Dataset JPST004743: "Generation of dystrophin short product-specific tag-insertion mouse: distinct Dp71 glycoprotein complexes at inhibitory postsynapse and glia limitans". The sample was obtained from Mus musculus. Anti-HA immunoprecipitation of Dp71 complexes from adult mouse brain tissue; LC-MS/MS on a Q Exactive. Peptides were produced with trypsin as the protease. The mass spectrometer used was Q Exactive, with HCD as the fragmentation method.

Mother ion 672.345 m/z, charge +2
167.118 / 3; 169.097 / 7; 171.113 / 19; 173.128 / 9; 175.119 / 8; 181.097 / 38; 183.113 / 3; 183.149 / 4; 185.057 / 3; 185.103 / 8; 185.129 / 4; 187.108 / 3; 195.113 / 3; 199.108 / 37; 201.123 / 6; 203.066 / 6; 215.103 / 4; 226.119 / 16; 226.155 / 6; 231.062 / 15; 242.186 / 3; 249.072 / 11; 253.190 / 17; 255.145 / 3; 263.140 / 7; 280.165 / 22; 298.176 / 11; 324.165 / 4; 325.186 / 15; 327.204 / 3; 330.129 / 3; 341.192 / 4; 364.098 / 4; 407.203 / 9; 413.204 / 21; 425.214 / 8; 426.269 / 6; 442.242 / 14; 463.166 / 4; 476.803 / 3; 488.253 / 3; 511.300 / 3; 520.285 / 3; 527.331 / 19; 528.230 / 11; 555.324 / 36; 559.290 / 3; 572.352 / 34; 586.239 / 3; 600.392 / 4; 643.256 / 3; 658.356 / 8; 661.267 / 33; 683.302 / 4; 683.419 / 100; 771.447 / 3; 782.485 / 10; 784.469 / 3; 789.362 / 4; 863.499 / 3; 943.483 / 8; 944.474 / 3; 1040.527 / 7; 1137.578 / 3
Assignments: 249.072 -> y2 +DD, 364.098 -> y3 +D, 463.166 -> y4 +V, 661.267 -> y6 +PT, 789.362 -> y7 +K, 185.103 -> b1 +[Formyl]-R, 341.192 -> b3 +GV, 442.242 -> b4 +T, 555.324 -> b5 +I, 683.419 -> b6 +K, 231.062 -> y2-H2O, 643.256 -> y6-H2O, 324.165 -> b3-NH3, 425.214 -> b4-NH3, 527.331 -> a5, 280.165 -> internal-PTV-H2O, 298.176 -> internal-PTV, 327.204 -> internal-KPT, 330.129 -> internal-VDD, 413.204 -> internal-PTVD, 426.269 -> internal-KPTV, 528.230 -> internal-PTVDD
Rank 1: [Formyl]-RGVTIKPTVDDD (0.90)
Modifications: formylation on the N-terminus
Formula: C56H94N16O22
Monoisotopic mass: 1342.6729 Da
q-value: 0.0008
Organism: Mus musculus
Neutral mass: 1342.675 Da